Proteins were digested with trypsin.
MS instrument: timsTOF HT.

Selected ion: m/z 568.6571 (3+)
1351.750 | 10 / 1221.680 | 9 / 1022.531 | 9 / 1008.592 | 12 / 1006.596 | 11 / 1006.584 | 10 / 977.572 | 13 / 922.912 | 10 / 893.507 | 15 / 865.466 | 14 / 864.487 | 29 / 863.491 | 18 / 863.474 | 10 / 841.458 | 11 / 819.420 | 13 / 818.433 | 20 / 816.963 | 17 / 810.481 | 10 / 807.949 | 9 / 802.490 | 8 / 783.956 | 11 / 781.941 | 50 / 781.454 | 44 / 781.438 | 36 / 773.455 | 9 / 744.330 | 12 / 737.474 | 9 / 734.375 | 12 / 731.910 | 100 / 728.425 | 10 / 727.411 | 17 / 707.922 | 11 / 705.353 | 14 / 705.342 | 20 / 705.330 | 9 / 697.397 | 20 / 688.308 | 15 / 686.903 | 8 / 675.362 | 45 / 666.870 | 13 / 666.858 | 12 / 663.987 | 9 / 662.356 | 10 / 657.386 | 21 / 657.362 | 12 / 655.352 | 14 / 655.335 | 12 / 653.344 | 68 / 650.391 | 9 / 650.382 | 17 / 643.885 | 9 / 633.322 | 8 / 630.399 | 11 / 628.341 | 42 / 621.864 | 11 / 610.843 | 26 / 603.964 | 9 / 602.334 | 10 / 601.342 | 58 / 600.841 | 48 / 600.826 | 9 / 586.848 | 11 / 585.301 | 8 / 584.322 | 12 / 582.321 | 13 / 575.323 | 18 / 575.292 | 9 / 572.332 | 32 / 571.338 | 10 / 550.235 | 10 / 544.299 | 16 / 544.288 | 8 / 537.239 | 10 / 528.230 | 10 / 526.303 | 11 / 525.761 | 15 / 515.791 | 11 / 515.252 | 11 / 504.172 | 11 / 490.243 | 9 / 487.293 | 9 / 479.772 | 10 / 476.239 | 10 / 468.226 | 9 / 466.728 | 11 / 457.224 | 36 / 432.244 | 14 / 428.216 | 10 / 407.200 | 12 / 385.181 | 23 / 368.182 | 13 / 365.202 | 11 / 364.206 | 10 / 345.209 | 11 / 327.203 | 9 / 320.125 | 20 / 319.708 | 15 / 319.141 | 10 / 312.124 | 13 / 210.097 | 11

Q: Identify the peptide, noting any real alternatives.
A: AAVIEAGTKPLPVHGIM 99%

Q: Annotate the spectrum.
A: 731.910 y(14)++, 653.344 y(6), 601.342 int. PLPVHG, 781.941 y(15)++ 13C, 675.362 y(13)++, 781.438 y(15)++, 457.224 y(4), 610.843 y(12)++, 575.323 y(11)++, 816.963 y(16)++, 432.244 y(8)++, 666.858 y(13)-NH3++, 526.303 b(11)++, 863.474 y(8), 602.334 y(12)-NH3++, 807.949 y(16)-H2O++, 327.203 int. TKP

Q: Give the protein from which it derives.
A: Dihydromethanophenazine:CoB--CoM heterodisulfide reductase subunit D (NEF87_004857, A0ABY6HYH4), residues 122 to 138.